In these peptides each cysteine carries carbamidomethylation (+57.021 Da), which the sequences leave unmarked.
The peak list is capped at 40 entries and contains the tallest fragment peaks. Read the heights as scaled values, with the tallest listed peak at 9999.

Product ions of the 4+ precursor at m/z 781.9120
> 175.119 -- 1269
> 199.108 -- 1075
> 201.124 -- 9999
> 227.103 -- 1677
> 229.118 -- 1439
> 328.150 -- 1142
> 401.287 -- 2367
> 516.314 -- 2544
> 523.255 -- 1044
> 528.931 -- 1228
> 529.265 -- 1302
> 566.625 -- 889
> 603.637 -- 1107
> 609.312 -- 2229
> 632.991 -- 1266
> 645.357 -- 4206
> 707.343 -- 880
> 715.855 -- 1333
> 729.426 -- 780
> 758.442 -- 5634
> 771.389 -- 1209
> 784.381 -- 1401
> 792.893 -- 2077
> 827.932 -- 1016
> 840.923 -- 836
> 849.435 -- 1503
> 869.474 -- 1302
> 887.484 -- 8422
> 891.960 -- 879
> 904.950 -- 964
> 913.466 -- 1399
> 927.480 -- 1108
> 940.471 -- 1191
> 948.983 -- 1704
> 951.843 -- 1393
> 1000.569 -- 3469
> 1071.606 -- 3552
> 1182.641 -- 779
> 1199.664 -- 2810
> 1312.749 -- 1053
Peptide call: DLPETLNELHLDHNK(+43.01)IQAIELEDLLR
Certainty: long shot, 30%
Marked peaks:
y1: 175.119
y3: 401.287
y4: 516.314
y5: 645.357
y6: 758.442
y7: 887.484
y8: 1000.569
y9: 1071.606
y10: 1199.664
y11: 1312.749
b2: 229.118
y7-H2O: 869.474
y10-NH3: 1182.641
a2: 201.124
internal PE-CO: 199.108
internal PE: 227.103
internal PET: 328.150

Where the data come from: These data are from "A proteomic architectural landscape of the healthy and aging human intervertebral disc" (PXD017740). The sample is from Homo sapiens. Sample details: material: intervertebral disc; extract: 4M guanidine hydrochloride extract, tryptic peptides; fraction: high pH reversed-phase fraction 2. Protease used: trypsin. Acquired on Orbitrap Fusion Lumos with HCD.